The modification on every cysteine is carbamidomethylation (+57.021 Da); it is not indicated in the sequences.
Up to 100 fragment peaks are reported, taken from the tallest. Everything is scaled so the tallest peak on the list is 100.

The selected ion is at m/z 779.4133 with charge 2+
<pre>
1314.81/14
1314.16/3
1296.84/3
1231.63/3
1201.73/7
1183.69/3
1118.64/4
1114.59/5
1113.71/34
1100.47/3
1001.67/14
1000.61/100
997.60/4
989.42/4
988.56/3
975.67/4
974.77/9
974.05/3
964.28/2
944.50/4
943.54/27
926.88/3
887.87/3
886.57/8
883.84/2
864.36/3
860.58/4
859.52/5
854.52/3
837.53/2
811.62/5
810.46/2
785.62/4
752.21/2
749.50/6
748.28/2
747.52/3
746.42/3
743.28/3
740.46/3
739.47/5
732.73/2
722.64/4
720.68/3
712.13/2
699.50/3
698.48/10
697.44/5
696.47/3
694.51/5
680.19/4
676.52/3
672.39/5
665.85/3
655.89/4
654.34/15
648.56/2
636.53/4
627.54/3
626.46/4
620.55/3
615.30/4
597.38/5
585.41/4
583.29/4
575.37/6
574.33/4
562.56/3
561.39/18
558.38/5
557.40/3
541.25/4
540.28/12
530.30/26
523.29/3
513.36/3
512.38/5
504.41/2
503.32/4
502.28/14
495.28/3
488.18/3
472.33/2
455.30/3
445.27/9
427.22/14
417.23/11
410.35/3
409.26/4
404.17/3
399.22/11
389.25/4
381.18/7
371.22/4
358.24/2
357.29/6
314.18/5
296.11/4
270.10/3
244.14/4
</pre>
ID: EDSIIGGIPDGFIPK
Confidence in the match: very strong, 98%
Mods: none; Formula: C71H112N16O23; Precursor error: +2.2 ppm; Bond coverage: 9 of 14; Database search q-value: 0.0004; Source protein: YqaJ viral recombinase domain-containing protein (mhp235, Q601G7); Organism: Mesomycoplasma hyopneumoniae; Neutral mass: 1556.812 Da
Assigned peaks: 1000.61 [y10] | 1113.71 [y11] | 943.54 [y9] | 530.30 [a5] | 561.39 [y5] | 654.34 [b7-H2O] | 1314.81 [b13] | 1001.67 [y10 M+1] | 427.22 [b4-H2O] | 540.28 [b5-H2O] | 417.23 [a4] | 445.27 [b4] | 886.57 [y8] | 1201.73 [b12] | 357.29 [y3] | 558.38 [b5] | 597.38 [b6-H2O] | 1114.59 [y11 M+1] | 672.39 [b7] | 314.18 [b3-H2O] | 541.25 [b5-H2O M+1] | 244.14 [y2] | 944.50 [y9 M+1] | 615.30 [b6] | 997.60 [b10] | 562.56 [y5 M+1] | 676.52 [y6] | 1183.69 [b12-H2O] | 504.41 [y4]

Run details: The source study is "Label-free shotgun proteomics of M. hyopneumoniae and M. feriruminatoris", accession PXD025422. Organisms in this study: Mesomycoplasma hyopneumoniae 232 and Mycoplasma feriruminatoris. Sample details: strain: 232; material: cells; medium: Hayflick medium without glucose with 0.5% sodium pyruvate; time: 48 h growth. Digestion protease: trypsin. Spectra were recorded on LTQ Orbitrap Velos using CID fragmentation. MS2 resolution: low (0.5 m/z tolerance).